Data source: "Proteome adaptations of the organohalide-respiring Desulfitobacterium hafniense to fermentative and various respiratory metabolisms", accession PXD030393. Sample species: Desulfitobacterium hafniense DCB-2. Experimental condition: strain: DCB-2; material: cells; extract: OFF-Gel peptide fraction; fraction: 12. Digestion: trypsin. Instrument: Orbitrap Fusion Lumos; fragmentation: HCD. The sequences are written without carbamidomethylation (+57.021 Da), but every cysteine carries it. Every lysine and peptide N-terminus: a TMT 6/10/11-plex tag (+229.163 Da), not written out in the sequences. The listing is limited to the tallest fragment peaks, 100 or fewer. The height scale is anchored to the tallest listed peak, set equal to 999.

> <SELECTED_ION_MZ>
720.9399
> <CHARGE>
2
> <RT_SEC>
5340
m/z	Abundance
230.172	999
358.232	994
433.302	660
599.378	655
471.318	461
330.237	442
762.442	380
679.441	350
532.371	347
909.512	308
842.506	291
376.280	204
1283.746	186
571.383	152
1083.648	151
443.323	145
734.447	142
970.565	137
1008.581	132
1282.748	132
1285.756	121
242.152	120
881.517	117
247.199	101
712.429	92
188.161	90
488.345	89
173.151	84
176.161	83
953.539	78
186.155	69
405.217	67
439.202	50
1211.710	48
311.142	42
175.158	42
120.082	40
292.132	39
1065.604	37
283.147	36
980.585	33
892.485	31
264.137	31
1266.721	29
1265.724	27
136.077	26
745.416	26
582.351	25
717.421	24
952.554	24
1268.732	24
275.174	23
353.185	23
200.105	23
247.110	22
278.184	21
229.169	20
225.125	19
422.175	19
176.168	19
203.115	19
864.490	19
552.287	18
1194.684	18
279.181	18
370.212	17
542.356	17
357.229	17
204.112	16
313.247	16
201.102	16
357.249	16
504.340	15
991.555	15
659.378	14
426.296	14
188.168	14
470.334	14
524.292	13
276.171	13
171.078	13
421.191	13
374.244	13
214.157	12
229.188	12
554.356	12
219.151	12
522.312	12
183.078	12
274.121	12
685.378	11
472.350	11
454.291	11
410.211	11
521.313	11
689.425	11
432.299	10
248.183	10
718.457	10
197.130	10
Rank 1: QLQYFVGK (almost certain, 99%)
Molecular formula: C63[13C]8H111N13[15N]2O16; Theoretical neutral mass: 1439.8542 Da; Intensity explained: 81%; Bonds covered: 7 of 7; Source protein: PRC-barrel domain-containing protein (Dhaf_3061, B8G023); Position in protein: 217-224; Observed mass: 1439.865 Da; Order not shown by the fragments: none
Peak identities: 376.280 -> y1, 433.302 -> y2, 532.371 -> y3, 679.441 -> y4, 842.506 -> y5, 970.565 -> y6, 1083.648 -> y7, 358.232 -> b1, 471.318 -> b2, 599.378 -> b3, 762.442 -> b4, 909.512 -> b5, 1008.581 -> b6, 1065.604 -> b7, 953.539 -> y6-NH3, 454.291 -> b2-NH3, 582.351 -> b3-NH3, 745.416 -> b4-NH3, 892.485 -> b5-NH3, 991.555 -> b6-NH3, 330.237 -> a1, 443.323 -> a2, 571.383 -> a3, 734.447 -> a4, 881.517 -> a5, 980.585 -> a6, 712.429 -> parent-NH3++, 214.157 -> int. LQ-CO, 242.152 -> int. LQ, 264.137 -> int. QY-CO, 283.147 -> int. YF-CO, 292.132 -> int. QY, 311.142 -> int. YF, 405.217 -> int. LQY, 410.211 -> int. YFV, 439.202 -> int. QYF, 552.287 -> int. LQYF, 120.082 -> imm. F, 136.077 -> imm. Y, 230.172 -> intact tag